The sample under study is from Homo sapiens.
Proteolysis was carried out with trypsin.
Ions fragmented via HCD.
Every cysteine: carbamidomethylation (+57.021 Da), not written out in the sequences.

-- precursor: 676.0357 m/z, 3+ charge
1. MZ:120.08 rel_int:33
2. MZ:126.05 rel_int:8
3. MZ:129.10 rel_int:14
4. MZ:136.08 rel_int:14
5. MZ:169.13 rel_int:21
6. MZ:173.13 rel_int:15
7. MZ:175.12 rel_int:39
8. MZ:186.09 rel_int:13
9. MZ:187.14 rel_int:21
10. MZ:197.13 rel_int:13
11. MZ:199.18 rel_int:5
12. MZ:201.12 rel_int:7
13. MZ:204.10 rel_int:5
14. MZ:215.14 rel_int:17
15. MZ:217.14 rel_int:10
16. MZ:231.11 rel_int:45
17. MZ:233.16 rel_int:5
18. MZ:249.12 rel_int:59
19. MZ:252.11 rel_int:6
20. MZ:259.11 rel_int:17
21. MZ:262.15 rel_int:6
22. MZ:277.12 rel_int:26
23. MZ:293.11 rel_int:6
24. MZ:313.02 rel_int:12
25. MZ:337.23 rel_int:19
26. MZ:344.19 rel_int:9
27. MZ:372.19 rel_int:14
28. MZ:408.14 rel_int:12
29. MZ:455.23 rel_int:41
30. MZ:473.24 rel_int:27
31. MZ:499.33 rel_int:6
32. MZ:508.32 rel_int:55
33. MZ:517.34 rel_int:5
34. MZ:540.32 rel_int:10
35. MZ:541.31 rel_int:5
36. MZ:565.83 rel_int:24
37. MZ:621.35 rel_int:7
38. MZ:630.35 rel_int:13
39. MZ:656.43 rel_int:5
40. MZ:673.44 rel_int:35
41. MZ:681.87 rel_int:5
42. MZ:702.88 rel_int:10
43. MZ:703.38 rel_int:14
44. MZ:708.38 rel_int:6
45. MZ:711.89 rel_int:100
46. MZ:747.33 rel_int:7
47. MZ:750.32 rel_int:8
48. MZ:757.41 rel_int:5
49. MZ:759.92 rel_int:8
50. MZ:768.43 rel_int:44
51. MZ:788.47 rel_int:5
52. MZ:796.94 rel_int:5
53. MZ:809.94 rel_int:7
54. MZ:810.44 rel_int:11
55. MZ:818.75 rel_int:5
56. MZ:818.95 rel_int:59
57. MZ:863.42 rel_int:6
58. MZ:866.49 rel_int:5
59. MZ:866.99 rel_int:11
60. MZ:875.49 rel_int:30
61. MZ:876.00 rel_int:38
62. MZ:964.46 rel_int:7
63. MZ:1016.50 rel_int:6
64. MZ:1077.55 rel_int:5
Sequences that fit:
  EFLTIYEDVKDLKTRR [confident]
Modifications: none; Mass error: -2.1 ppm; Share of listed intensity explained: 71%; Source protein: Natural killer cell receptor 2B4 (CD244, Q9BZW8); Position in protein: 266-281; Species: Homo sapiens; Precursor neutral mass: 2025.085 Da; Order not fixed by the main ion series: E1-F2, V9-K10, L12-R15
Explained peaks: y11++ 711.89; a2 249.12; y13++ 818.95; y8++ 508.32; y12++ 768.43; y1 175.12; y14++ isotope 876.00; y5 673.44; imm(F) 120.08; y14++ 875.49; b4-H2O 473.24; b2 277.12; y9++ 565.83; int LT-CO 187.14; y5++ 337.23; b2-H2O 259.11; int LT 215.14; imm(Y) 136.08; y11-H2O++ isotope 703.38; b3-H2O 372.19; y10++ 630.35; int LT-H2O 197.13; int YED 408.14; y14-H2O++ isotope 866.99; y13-NH3++ 810.44; y11-H2O++ 702.88; y12-NH3++ 759.92; y13-H2O++ 809.94; y10-H2O++ 621.35; int YE 293.11; y14-H2O++ 866.49; y6 788.47